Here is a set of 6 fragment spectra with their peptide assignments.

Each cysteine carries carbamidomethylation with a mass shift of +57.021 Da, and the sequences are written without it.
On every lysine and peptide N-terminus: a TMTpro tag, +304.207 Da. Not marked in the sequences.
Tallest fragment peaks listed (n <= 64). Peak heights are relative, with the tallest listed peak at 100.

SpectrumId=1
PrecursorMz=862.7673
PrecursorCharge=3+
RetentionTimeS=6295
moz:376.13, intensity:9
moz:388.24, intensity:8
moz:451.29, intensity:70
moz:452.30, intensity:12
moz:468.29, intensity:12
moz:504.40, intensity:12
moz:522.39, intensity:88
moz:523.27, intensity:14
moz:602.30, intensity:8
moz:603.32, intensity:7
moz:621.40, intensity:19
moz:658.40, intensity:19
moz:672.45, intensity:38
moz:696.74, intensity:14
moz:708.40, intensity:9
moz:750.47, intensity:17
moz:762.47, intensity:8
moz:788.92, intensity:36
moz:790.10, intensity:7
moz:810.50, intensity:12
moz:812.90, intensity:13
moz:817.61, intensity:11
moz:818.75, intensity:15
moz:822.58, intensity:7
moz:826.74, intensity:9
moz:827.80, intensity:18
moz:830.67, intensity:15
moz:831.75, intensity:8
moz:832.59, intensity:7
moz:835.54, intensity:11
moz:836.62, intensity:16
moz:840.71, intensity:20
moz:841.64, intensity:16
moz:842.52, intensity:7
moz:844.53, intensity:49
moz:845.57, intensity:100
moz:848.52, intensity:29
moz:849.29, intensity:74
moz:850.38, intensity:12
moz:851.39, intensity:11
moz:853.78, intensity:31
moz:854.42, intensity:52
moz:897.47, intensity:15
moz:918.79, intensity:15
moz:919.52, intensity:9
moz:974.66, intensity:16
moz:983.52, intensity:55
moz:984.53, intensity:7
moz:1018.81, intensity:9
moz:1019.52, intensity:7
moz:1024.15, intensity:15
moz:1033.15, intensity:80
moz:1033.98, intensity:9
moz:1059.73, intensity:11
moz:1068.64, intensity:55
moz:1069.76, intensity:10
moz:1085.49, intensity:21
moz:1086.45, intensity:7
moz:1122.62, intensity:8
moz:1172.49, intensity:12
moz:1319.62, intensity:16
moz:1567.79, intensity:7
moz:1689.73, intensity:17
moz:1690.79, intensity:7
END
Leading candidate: YTSEDNASFQEIM(ox)EVAK
Probability: 0.99
Other candidates: n/a
Precursor error: -0.6 ppm | Cleavages seen: 10 of 16 | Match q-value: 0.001
Ions assigned: 451.29 -> y1, 452.30 -> y1+i, 468.29 -> b1, 504.40 -> y2-H2O, 522.39 -> y2, 523.27 -> y2+i, 621.40 -> y3, 750.47 -> y4, 788.92 -> b11^2, 836.62 -> b12-H2O^2, 845.57 -> b12^2, 897.47 -> y5, 918.79 -> b13^2, 974.66 -> b14-H2O^2, 983.52 -> b14^2, 1024.15 -> b15-H2O^2, 1033.15 -> b15^2, 1059.73 -> b16-H2O^2 or y16^2, 1068.64 -> b16^2, 1085.49 -> b7, 1086.45 -> b7+i, 1122.62 -> y7-NH3, 1172.49 -> b8, 1319.62 -> b9, 1689.73 -> b12, 1690.79 -> b12+i

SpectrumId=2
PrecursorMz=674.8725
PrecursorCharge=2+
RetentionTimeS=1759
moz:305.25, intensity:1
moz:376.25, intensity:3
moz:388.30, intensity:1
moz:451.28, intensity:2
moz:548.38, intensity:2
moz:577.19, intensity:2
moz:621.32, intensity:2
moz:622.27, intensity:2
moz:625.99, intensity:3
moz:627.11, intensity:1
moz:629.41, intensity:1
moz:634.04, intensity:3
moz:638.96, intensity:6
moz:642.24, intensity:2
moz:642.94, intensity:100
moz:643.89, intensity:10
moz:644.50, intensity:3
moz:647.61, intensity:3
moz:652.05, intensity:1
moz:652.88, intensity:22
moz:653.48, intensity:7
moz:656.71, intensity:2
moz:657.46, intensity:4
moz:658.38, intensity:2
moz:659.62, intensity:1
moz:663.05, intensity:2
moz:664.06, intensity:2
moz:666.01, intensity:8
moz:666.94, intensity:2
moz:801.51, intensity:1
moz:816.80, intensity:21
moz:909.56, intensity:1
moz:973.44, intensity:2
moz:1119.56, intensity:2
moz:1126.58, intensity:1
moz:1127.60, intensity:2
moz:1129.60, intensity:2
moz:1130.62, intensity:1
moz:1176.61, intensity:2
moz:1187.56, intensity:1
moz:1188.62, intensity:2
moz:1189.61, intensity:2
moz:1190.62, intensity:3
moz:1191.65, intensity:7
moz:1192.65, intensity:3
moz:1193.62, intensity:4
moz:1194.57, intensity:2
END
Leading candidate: ASNSSM(ox)K
Probability: 0.90
Other candidates: n/a
Precursor error: -0.7 ppm | Cleavages seen: 3 of 6 | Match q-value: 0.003
Ions assigned: 376.25 -> b1, 451.28 -> y1, 577.19 -> b3, 666.01 -> p-H2O^2

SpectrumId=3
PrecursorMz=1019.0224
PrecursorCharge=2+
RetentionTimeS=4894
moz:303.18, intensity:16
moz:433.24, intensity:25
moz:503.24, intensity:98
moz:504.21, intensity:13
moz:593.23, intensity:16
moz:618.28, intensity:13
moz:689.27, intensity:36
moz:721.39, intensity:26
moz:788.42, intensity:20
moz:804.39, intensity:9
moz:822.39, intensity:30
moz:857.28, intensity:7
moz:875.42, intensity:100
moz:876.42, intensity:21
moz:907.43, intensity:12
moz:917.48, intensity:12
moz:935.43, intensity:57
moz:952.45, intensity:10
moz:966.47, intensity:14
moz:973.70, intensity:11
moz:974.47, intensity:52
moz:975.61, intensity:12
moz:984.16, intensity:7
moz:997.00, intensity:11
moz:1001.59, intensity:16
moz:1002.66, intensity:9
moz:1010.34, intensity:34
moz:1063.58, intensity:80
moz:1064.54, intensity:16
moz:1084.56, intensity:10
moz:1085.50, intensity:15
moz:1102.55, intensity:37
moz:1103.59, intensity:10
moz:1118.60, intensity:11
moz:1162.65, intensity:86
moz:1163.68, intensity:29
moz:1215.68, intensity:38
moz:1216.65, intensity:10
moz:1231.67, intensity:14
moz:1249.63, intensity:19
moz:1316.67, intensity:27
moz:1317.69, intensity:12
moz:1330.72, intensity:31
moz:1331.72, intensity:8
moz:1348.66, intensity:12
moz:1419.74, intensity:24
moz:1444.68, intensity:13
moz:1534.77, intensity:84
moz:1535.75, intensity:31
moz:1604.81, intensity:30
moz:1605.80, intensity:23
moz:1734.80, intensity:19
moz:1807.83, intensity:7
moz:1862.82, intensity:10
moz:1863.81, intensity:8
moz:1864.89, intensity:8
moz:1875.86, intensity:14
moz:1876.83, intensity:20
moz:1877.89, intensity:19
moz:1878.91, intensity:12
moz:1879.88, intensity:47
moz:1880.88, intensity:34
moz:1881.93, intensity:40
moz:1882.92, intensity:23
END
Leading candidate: QCQTLQVSVADAEQR
Probability: 0.99
Other candidates: n/a
Precursor error: +1.0 ppm | Cleavages seen: 13 of 14 | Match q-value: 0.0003
Ions assigned: 303.18 -> y2, 433.24 -> b1, 503.24 -> y4, 504.21 -> y4+i, 593.23 -> b2, 618.28 -> y5, 689.27 -> y6, 721.39 -> b3, 788.42 -> y7, 804.39 -> b4-H2O, 822.39 -> b4, 857.28 -> y8-H2O, 875.42 -> y8, 876.42 -> y8+i, 907.43 -> a5, 917.48 -> b5-H2O, 935.43 -> b5, 974.47 -> y9, 975.61 -> y9+i, 1010.34 -> p-H2O^2, 1063.58 -> b6, 1064.54 -> b6+i, 1084.56 -> y10-H2O, 1085.50 -> y10-NH3, 1102.55 -> y10, 1103.59 -> y10+i, 1162.65 -> b7, 1163.68 -> b7+i, 1215.68 -> y11, 1216.65 -> y11+i, 1231.67 -> b8-H2O, 1249.63 -> b8, 1316.67 -> y12, 1317.69 -> y12+i, 1330.72 -> b9-H2O, 1348.66 -> b9, 1419.74 -> b10, 1444.68 -> y13, 1534.77 -> b11, 1535.75 -> b11+i, 1604.81 -> y14, 1734.80 -> b13, 1862.82 -> b14, 1863.81 -> b14+i

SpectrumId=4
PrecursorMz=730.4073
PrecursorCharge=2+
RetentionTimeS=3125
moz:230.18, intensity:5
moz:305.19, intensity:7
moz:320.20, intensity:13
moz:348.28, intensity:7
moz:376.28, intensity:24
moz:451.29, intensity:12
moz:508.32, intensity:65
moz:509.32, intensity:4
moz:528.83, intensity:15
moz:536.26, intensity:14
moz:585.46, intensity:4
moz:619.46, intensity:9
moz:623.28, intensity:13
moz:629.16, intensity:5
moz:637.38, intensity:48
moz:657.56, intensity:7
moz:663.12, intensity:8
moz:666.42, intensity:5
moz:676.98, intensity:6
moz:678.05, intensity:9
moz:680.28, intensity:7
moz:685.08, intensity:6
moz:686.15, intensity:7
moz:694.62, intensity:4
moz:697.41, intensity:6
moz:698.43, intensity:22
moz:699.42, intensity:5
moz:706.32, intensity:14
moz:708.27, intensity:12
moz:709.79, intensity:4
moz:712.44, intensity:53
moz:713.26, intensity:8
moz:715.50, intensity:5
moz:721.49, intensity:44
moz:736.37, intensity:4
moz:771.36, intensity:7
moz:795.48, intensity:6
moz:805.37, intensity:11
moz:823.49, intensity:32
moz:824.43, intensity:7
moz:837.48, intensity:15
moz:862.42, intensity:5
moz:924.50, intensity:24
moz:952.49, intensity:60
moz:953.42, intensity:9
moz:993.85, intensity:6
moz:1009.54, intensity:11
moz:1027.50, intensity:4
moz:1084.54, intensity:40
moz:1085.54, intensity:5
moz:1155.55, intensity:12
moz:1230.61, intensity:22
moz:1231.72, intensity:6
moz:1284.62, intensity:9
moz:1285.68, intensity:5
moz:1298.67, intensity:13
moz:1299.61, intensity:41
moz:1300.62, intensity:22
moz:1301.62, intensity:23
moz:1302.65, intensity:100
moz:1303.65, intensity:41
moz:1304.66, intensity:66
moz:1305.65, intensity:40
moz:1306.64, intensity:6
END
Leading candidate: ACSTVEGK
Probability: 0.99
Other candidates: n/a
Precursor error: +0.2 ppm | Cleavages seen: 7 of 7 | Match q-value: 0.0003
Ions assigned: 348.28 -> a1, 376.28 -> b1, 451.29 -> y1, 508.32 -> y2 or a2, 536.26 -> b2, 623.28 -> b3, 637.38 -> y3, 706.32 -> b4-H2O, 721.49 -> p-H2O^2, 736.37 -> y4, 795.48 -> a5, 805.37 -> b5-H2O, 823.49 -> b5, 824.43 -> b5+i, 837.48 -> y5, 924.50 -> y6, 952.49 -> b6, 953.42 -> b6+i, 1009.54 -> b7, 1084.54 -> y7, 1085.54 -> y7+i

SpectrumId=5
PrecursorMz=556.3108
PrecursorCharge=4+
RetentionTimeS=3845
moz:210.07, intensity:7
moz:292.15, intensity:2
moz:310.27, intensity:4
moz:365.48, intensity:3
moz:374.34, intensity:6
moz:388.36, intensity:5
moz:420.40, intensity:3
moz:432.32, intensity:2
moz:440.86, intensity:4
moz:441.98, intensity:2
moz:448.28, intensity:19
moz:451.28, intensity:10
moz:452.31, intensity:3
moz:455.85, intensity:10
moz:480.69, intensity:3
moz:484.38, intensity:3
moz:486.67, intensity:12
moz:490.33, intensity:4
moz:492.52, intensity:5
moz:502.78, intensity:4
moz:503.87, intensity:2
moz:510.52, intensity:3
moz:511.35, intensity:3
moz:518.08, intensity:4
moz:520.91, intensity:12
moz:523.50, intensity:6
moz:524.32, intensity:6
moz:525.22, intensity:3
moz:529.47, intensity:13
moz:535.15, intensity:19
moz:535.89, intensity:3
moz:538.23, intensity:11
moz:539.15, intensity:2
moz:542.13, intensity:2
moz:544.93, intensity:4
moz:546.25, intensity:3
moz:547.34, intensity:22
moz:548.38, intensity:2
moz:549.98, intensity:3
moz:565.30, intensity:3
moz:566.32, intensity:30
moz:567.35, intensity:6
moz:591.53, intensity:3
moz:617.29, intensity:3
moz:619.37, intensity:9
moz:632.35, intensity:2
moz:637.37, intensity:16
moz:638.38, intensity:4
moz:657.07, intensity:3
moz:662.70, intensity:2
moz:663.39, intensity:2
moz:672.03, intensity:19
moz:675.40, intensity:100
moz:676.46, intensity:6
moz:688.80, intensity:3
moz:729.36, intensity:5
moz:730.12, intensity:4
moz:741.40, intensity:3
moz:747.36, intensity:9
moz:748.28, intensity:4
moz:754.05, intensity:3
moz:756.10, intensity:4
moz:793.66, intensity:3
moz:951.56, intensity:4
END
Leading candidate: NAEQYKDQADK
Probability: 0.99
Other candidates: n/a
Precursor error: -0.9 ppm | Cleavages seen: 7 of 10 | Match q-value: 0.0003
Ions assigned: 440.86 -> y5^2, 451.28 -> y1, 452.31 -> y1+i, 455.85 -> b5^2, 490.33 -> b2, 566.32 -> y2, 567.35 -> y2+i, 619.37 -> b3 or y3-H2O, 637.37 -> y3, 638.38 -> y3+i, 672.03 -> b6^2, 747.36 -> b4, 748.28 -> b4+i

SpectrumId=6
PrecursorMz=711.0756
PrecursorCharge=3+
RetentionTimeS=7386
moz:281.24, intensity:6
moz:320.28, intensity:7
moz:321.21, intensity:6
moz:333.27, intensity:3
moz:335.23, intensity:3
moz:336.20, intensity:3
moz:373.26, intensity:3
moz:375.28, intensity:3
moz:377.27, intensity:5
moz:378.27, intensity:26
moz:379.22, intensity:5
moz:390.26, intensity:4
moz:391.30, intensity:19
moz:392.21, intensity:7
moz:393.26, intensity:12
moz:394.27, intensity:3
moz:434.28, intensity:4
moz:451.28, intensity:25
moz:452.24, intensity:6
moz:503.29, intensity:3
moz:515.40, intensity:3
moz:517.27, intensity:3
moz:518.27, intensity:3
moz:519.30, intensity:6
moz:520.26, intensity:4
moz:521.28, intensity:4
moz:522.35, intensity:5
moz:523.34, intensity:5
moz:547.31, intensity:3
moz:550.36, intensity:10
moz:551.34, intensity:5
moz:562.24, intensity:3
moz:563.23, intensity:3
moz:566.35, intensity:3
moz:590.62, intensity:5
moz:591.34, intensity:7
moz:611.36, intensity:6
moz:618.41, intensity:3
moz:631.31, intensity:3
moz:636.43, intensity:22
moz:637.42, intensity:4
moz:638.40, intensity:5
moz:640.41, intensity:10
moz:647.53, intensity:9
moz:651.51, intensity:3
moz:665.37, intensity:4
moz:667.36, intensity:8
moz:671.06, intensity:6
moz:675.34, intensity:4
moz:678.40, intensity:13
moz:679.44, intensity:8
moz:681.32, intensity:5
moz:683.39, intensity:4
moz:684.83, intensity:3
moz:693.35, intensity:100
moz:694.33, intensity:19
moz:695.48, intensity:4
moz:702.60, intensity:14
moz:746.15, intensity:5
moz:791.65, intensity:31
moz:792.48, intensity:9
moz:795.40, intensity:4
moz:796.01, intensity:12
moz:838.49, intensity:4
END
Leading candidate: YPILPEYLQCVK
Probability: 0.90
Other candidates: n/a
Precursor error: +0.3 ppm | Cleavages seen: 4 of 11 | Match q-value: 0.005
Ions assigned: 451.28 -> y1, 452.24 -> y1+i, 550.36 -> y2, 647.53 -> b8^2, 678.40 -> b3, 693.35 -> y3-NH3, 694.33 -> y3-NH3+i, 702.60 -> b9-H2O^2, 791.65 -> b10^2 or b4, 838.49 -> y4

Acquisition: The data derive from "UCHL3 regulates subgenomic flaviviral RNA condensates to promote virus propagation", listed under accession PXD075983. This one is from Homo sapiens. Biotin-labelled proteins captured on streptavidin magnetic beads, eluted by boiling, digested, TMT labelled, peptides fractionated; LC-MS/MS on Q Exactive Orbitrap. Conditions of this sample: strain: HEK293; material: streptavidin pulldown of cell lysate; extract: biotinylated proteins (BASU proximity labelling, streptavidin enrichment); mixed conditions: ZIKV sfRNA-BoxB or control RNA motif, Zika virus or mock infection. Digested with trypsin. Spectra from Q Exactive HF, fragmentation method CID. The fragment scans are low resolution (about ±0.5 m/z).